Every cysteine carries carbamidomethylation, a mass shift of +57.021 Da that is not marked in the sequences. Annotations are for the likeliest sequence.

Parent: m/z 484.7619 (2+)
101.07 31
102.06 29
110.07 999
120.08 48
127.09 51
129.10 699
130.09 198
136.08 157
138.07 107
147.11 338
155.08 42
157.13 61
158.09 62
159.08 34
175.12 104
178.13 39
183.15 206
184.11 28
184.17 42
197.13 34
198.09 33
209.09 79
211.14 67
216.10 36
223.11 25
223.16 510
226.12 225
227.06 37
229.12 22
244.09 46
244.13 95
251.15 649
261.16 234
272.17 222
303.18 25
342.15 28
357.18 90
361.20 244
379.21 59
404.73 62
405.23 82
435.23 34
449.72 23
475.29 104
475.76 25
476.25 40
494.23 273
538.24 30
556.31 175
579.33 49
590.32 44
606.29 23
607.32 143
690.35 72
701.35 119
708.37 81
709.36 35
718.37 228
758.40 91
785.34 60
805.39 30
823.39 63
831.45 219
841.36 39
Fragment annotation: y1 (147.11), y2 (261.16), y4 (475.29), y5 (590.32), y6 (718.37), y7 (831.45), b2 (251.15), b3 (379.21), b4 (494.23), b5 (607.32), b6 (708.37), y1-H2O (129.10), y1-NH3 (130.09), y2-NH3 (244.13), y6-NH3 (701.35), b3-H2O (361.20), b6-H2O (690.35), b7-NH3 (805.39), a2 (223.16), a5 (579.33), prec-H2O²⁺ (475.76), prec-NH3²⁺ (476.25), internal-TN-H2O (198.09), internal-TN (216.10), internal-DL (229.12), internal-QD (244.09), internal-LQD (357.18), imm Q (101.07), imm H (110.07)
Peptide call: HLQDLTNK
Estimated confidence: confident
Mods: none | Molecular formula: C41H69N13O14 | Theoretical neutral mass: 967.5087 Da | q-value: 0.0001 | Organism: Danio rerio | Neutral mass: 967.509 Da | Residues the ladder does not order: none

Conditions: Source organism: Danio rerio. Sample details: material: larval heads. Cleavage enzyme: trypsin. The mass spectrometer was Q Exactive. Processing: isotope clusters collapsed and converted to charge 1; other peaks left as measured.